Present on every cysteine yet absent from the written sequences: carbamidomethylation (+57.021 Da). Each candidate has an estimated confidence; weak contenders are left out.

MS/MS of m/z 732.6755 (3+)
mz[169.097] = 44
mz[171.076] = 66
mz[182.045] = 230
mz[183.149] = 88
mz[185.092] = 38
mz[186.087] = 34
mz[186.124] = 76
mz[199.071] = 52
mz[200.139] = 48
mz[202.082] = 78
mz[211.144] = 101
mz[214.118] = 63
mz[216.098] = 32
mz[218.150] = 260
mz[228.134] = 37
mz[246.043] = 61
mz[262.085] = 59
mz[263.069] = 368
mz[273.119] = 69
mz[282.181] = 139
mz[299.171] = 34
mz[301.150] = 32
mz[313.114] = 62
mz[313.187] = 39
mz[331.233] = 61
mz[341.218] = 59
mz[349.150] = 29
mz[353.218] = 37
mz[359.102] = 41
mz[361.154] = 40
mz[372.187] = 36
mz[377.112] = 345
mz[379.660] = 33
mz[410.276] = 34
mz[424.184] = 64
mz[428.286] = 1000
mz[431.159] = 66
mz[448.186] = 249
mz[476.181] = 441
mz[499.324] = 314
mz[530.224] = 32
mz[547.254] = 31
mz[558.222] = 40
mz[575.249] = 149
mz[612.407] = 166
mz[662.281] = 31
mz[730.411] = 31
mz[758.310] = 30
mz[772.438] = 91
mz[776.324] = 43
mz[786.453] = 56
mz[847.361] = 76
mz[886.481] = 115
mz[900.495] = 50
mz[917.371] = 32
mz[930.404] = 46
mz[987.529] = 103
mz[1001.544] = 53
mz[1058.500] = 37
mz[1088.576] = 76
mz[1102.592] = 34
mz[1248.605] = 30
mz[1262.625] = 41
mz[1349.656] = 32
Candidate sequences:
  DM[+15.9949]NIVSNASCTTNCLAPIAK | 95%
Share of listed intensity explained: 63% | Cleavages seen: 12 of 19 | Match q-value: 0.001 | From protein: Glyceraldehyde-3-phosphate dehydrogenase (gapA, L7VQV2) | Protein positions: 142-161 | Protein's organism: Thermoclostridium stercorarium | Neutral mass: 2195.005 Da | Residues the ladder does not order: D1-M2, I4-S9, A19-K20
Explained peaks:
169.097  int(AP)
183.149  int(PI-CO)
186.087  int(NA)
199.071  b2-CH4SO+
200.139  y2-H2O+
202.082  int(SN)
211.144  int(PI)
216.098  int(TN)
218.150  y2+
228.134  int(NI)
262.085  int(M[+15.9949]N)
263.069  b2+
273.119  int(SNA)
282.181  int(LAP)
301.150  int(VSN)
313.114  b3-CH4SO+
331.233  y3+
353.218  int(APIA)
359.102  b3-H2O+
372.187  int(VSNA)
377.112  b3+
410.276  y4-H2O+
428.286  y4+
499.324  y5+
612.407  y6+
772.438  y7+
886.481  y8+
930.404  b9-H2O+
987.529  y9+
1088.576  y10+
1248.605  y11+

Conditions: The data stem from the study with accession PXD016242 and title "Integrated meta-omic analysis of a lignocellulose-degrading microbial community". Sample details: organism: SEM1b microbial consortium (Ruminiclostridium thermocellum, Coprothermobacter proteolyticus, Methanothermobacter thermautotrophicus and others); material: cells from culture; medium: spruce cellulose medium; time: 13 h. Digestion: trypsin. For these measurements the instrument was Q Exactive and fragmentation was done by HCD.